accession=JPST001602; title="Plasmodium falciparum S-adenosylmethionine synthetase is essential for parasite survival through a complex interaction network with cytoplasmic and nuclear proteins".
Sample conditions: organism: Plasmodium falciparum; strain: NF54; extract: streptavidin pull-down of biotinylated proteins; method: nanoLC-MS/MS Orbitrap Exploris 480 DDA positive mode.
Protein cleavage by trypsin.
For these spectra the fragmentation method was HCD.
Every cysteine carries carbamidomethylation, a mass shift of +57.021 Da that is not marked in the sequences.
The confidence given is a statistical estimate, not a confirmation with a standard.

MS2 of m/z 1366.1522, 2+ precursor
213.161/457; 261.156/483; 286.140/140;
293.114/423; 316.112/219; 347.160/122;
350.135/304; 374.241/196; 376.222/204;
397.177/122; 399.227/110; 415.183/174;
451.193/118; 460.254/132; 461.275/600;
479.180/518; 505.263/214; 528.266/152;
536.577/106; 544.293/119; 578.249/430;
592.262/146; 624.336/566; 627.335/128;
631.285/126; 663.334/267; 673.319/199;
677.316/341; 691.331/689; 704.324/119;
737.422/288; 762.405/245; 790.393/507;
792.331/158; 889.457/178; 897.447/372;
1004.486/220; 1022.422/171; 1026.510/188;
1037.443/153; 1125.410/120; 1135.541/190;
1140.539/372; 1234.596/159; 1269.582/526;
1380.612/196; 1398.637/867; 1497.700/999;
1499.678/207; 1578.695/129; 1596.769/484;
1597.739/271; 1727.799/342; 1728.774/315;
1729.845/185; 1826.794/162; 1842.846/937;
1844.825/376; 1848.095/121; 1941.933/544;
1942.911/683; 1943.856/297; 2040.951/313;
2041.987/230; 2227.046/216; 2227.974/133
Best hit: LVYEGEVVDMVVEENECLYSLNK (99%)
PTMs: only the fixed ones
Elemental formula: C119H187N27O42S2
Theoretical neutral mass: 2730.2768 Da
Precursor error: +4.8 ppm
Matched intensity: 67%
Bond coverage: 19 of 22
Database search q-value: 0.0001
Order taken from the database: L1-V2, G5-E6, N22-K23
Labelled peaks:
- b2+, 213.16
- y2+, 261.16
- internal-GEV, 286.14
- internal-YE, 293.11
- internal-EGE, 316.11
- internal-YEG, 350.14
- y3+, 374.24
- b3+, 376.22
- internal-EGEV, 415.18
- y4+, 461.28
- internal-YEGE, 479.18
- b4+, 505.26
- y5+, 624.34
- a6+, 663.33
- b6-H2O+, 673.32
- b6+, 691.33
- y6+, 737.42
- a7+, 762.41
- b7+, 790.39
- b8+, 889.46
- y7+, 897.45
- b9+, 1004.49
- y8+, 1026.51
- b10+, 1135.54
- y9+, 1140.54
- b11+, 1234.60
- y10+, 1269.58
- y11-H2O+, 1380.61
- y11+, 1398.64
- y12+, 1497.70
- y13+, 1596.77
- y14+, 1727.80
- y15+, 1842.85
- y17+, 2040.95
- y19+, 2227.05